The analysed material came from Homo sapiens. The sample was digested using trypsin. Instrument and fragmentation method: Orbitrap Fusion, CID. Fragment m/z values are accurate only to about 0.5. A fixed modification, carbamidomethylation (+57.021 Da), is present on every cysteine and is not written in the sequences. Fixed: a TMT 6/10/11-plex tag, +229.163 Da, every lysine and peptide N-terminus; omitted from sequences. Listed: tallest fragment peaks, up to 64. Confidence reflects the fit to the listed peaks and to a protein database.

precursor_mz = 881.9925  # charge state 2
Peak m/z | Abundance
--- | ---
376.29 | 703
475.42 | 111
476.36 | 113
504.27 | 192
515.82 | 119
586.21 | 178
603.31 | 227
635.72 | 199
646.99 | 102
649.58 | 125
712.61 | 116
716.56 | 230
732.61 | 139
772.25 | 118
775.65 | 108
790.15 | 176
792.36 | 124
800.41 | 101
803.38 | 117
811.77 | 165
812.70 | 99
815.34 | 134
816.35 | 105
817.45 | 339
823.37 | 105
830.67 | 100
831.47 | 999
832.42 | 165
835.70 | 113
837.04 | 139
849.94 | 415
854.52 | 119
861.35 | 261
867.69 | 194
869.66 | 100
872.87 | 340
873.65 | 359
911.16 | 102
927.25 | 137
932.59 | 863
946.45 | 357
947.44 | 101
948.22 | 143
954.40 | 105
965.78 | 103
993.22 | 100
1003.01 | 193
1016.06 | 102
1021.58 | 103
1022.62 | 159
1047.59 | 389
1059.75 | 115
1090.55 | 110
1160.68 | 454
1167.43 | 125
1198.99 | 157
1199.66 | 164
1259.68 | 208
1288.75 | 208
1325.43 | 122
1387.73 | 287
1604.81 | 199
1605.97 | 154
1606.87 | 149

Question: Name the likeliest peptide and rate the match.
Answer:
#1 NCVIDDTLQVK - 0.99

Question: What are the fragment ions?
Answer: 376.29: y1; 475.42: y2; 476.36: a2; 504.27: b2; 586.21: b3-NH3; 603.31: b3; 716.56: y4 or b4; 817.45: y5; 831.47: b5; 832.42: b5 isotope; 872.87: precursor-H2O²⁺; 932.59: y6; 946.45: b6; 947.44: b6 isotope; 1047.59: y7; 1160.68: y8; 1259.68: y9; 1288.75: b9; 1387.73: b10

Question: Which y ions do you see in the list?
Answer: y1, y2, y5, y6, y7, y8 and y9.

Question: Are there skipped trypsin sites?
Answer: No, none.

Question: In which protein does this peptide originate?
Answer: Tyrosine-protein kinase RYK (RYK, P34925), residues 470 to 480.

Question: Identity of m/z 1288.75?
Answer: m/z 1288.75 corresponds to b9, i.e. the first 9 residues (NCVIDDTLQ), charge 1+.